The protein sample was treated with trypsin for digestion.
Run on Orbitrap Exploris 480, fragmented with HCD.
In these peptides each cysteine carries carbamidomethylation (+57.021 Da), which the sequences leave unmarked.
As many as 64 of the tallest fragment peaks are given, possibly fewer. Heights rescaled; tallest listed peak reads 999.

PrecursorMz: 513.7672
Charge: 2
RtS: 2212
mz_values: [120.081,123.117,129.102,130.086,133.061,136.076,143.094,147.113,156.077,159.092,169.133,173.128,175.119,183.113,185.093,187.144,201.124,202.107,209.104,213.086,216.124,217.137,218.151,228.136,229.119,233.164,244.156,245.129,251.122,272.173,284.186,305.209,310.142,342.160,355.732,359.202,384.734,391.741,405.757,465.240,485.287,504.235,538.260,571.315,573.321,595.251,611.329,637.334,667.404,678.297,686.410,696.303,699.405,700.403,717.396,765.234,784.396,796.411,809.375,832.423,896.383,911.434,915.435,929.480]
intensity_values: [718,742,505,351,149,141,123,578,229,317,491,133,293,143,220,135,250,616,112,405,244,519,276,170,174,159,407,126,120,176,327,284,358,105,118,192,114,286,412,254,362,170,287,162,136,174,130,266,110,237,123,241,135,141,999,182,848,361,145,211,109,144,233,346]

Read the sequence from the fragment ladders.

The precursor ion at m/z 513.7672 carries charge 2+, so its neutral mass is 1025.520 Da.

y ions read from the C-terminal end; the starting point is water plus a proton (19.018):
y1 147.113: +128.095 = K
y2 218.151: +71.038 = A
y? 717.396: +499.245 = a gap, not read here
y? 832.423: +115.027 = D
y? 929.480: +97.057 = P
What remains between the final y ion and the whole peptide (MH+)? 97.05 = P

Take a proton (1.007) as the start and read the b series from the N-terminus:
b? 310.142: +309.135 = a gap, not read here
b? 595.251: +285.109 = a gap, not read here
b? 696.303: +101.052 = T
b? 809.375: +113.072 = L/I
Gap between the last b ion and the whole peptide (MH+, less water): 199.14 = perhaps A + K (order unknown)

Putting the steps together: PPD(285.109 Da)TLAK. This is not a full sequence. Leu and Ile weigh the same, so both are written L.

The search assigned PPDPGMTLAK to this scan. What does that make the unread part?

PGM accounts for the 285.109 gap (calc. 285.115).
Calculated mass 1025.522 Da; observed 1025.520 Da.

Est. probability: 0.99
Annotated peaks:
- y1-H2O, 129.102
- y1-NH3, 130.086
- y1, 147.113
- y2-NH3, 201.124
- y2, 218.151
- b3, 310.142
- y7++, 359.202
- y9++, 465.240
- b6, 595.251
- b7-H2O, 678.297
- b7, 696.303
- y7, 717.396
- b8, 809.375
- y8, 832.423
- y9, 929.480